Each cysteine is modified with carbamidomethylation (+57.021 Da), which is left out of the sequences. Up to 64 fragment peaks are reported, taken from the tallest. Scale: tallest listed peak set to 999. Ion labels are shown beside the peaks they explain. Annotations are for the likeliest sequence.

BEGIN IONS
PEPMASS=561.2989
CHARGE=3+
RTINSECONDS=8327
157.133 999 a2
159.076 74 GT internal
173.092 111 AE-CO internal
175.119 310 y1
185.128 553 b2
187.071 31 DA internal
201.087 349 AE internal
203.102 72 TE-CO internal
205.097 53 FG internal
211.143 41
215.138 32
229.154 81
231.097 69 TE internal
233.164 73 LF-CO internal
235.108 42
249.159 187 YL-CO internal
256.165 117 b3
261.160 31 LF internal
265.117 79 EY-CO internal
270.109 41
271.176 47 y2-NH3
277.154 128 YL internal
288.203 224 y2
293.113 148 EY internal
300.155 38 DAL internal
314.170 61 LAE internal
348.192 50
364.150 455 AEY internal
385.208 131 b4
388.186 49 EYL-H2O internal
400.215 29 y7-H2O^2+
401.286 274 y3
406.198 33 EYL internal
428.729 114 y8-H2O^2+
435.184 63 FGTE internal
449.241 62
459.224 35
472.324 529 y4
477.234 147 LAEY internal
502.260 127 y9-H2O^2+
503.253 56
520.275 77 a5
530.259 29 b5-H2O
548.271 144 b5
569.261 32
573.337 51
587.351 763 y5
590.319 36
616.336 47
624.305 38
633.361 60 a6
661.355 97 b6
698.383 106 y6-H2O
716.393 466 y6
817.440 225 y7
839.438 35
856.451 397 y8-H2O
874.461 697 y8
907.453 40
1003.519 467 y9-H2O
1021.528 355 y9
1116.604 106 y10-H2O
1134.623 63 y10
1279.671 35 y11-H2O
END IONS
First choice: ALAEYLFGTEDALIR
Probability: 99%
Mods: none
Monoisotopic mass: 1680.8723 Da
Precursor mass error: +1.5 ppm
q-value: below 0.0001
Protein: ATP-dependent Clp protease (clpC, O67325)
Location: 550-564
Precursor neutral mass: 1680.875 Da
Residues the ladder does not order: A1-L2

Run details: Organism of origin: Aquifex aeolicus. The sample: strain: VF5; material: cells; medium: SME mineral medium with thiosulfate under H2/CO2; time: late exponential phase; extract: total protein extract (5% SDS), S-Trap digestion. Digestion of the proteins employed trypsin. Mass spectrometer Q Exactive, fragmentation HCD.